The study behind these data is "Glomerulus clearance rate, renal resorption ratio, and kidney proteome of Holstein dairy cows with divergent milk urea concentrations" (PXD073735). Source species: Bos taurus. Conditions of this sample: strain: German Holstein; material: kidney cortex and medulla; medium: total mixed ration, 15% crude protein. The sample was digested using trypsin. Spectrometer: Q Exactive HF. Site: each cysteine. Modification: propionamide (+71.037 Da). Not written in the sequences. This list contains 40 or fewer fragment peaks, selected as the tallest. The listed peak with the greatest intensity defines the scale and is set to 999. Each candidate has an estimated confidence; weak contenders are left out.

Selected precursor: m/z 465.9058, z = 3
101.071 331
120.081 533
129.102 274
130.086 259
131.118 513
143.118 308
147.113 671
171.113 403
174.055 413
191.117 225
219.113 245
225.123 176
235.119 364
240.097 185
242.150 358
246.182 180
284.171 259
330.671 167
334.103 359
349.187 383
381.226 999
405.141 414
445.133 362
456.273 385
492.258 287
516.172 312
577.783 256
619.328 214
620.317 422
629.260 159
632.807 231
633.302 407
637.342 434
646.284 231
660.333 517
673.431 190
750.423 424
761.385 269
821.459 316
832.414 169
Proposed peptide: LQDW[Dioxidation]ALQQPHK
ID confidence: probable, 90%
Not ruled out: none close
Mods: dioxidation on W4
Elemental formula: C62H94N18O19
Calculated monoisotopic mass: 1394.6943 Da
Precursor error: +0.9 ppm
Explained intensity: 58%
Cleavages seen: 7 of 10
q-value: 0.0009
Protein: Guanidinoacetate N-methyltransferase (GAMT, Q2TBQ3)
Position in protein: 99-109
Protein's organism: Bos taurus
Neutral mass: 1394.696 Da
Matched peaks: {"imm Q": 101.071, "y(1)-H2O+": 129.102, "y(1)-NH3+": 130.086, "y(1)+": 147.113, "y(3)++": 191.117, "b(2)-NH3+": 225.123, "int(PH)": 235.119, "b(2)+": 242.150, "y(2)+": 284.171, "int(DW[Dioxidation])": 334.103, "y(3)+": 381.226, "int(DW[Dioxidation]A)": 405.141, "y(4)-NH3+": 492.258, "y(9)++": 577.783, "y(5)-NH3+": 620.317, "b(5)-NH3+": 629.260, "y(10)-H2O++": 632.807, "y(10)-NH3++": 633.302, "y(5)+": 637.342, "b(5)+": 646.284, "y(6)+": 750.423, "y(7)+": 821.459}